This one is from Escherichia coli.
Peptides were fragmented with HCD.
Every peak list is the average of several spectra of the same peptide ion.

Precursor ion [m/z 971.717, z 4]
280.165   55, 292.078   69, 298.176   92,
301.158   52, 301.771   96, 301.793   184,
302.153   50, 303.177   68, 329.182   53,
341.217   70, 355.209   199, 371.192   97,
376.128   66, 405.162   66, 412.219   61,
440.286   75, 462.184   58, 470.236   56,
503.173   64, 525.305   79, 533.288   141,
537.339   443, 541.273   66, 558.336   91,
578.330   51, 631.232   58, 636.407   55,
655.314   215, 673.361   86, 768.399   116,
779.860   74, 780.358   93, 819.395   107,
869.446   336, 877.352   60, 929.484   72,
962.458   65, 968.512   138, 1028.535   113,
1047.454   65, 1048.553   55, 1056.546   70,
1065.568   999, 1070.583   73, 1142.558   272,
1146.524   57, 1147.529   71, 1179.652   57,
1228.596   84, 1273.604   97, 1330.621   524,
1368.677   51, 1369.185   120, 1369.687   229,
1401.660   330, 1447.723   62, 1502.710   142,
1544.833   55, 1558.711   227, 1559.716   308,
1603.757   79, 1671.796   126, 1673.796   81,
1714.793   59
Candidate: ADLASQC(+57.02)MLGVPSYDRPLVQ(+0.98)GDTN(+0.98)DLPVTINADHAK (fairly high)
Mods: carbamidomethylation on C7, deamidation on Q20 and deamidation on N24
Intensity explained: 49%
Protein's organism: Escherichia coli
Labelled peaks:
280.165  internal-PVT-H2O
292.078  internal-C(+57.02)M
298.176  internal-PVT
302.153  internal-MLG
329.182  internal-TIN
355.209  y3
371.192  b4
376.128  internal-SQC(+57.02)
405.162  internal-C(+57.02)ML
462.184  internal-C(+57.02)MLG
470.236  y4
525.305  internal-PVTIN
533.288  y10++
541.273  y5
655.314  y6
768.399  y7
869.446  y8
877.352  b8
968.512  y9
1047.454  b10
1048.553  y10-NH3
1065.568  y10
1146.524  b11
1147.529  b11 M+1
1330.621  b13
1447.723  y27++
1558.711  b29++